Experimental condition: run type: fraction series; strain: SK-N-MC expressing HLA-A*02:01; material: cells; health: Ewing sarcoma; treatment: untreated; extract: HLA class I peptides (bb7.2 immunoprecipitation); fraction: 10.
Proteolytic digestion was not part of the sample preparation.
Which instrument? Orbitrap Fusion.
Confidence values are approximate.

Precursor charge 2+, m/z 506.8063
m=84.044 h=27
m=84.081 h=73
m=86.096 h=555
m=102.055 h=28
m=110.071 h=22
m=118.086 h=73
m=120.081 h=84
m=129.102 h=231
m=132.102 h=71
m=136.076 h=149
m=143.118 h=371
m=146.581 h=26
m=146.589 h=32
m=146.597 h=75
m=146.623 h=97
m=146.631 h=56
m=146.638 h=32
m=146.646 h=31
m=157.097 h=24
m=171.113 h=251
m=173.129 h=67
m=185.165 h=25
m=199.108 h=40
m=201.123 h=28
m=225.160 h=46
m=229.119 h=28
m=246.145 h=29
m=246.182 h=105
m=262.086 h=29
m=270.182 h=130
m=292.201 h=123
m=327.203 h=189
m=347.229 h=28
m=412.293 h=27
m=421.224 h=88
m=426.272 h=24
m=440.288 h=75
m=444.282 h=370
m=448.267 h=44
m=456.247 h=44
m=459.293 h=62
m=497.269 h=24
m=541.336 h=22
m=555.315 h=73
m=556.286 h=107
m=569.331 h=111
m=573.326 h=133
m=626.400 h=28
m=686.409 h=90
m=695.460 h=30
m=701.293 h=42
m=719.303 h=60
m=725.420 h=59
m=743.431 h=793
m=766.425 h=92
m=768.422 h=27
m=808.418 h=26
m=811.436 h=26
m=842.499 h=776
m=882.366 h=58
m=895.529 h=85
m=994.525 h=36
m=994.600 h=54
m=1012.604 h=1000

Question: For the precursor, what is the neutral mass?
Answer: Subtract 1.00728 from the m/z and multiply the result by 2: 1011.598 Da.

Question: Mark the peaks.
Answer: 118.086: y1+ +V, 246.182: y2+ +K, 347.229: y3+ +T, 444.282: y4+ +P, 573.326: y5+ +E, 686.409: y6+ +L, 743.431: y7+ +G, 842.499: y8+ +V, 171.113: b2+ +GL, 270.182: b3+ +V, 327.203: b4+ +G, 440.288: b5+ +L, 569.331: b6+ +E, 895.529: b9+ +PTK, 448.267: b9++, 426.272: y4-H2O+, 555.315: y5-H2O+, 725.420: y7-H2O+, 143.118: a2+, 412.293: a5+, 541.336: a6+, 1012.604: precursor+, 129.102: VG-CO internal, 157.097: VG internal, 199.108: PT internal, 456.247: EPTK internal, 84.044: Imm-E-H2O, 84.081: Imm-K-NH3, 86.096: Imm-L/I, 102.055: Imm-E

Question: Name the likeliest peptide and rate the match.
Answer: GLVGLEPTKV, almost certain

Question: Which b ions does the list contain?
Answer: b2, b3, b4, b5, b6 and b9.